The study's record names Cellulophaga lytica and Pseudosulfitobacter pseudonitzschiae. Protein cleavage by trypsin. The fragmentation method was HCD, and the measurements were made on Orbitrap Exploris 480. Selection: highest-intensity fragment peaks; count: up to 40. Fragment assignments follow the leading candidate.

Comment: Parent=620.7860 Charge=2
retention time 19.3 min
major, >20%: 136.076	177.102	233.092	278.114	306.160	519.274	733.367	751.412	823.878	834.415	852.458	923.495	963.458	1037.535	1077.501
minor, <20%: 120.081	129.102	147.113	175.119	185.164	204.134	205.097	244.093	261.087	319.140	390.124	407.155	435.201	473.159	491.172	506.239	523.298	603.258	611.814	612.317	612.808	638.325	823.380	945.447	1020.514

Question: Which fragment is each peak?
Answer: y1 +R = 175.119 | y2 +M = 306.160 | y3 +E = 435.201 | y4 +A = 506.239 | y6 +IN = 733.367 | y7 +T = 834.415 | y8 +E = 963.458 | y9 +N = 1077.501 | b2 +YN = 278.114 | b3 +E = 407.155 | y5-NH3 = 603.258 | y8-H2O = 945.447 | b2-NH3 = 261.087 | internal-NE = 244.093 | immonium Y = 136.076

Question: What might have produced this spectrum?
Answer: YNETINAEMR
Posterior probability: 0.99
Probably co-isolated: GFNATIDRYGK/2 at m/z 621.32, with y1 = 147.113 | y2 = 204.134 | b2 = 205.097 | b3 = 319.140 | y4 = 523.298 | y5 = 638.325 | y6 = 751.412 | y7 = 852.458 | y8 = 923.495 | y9 = 1037.535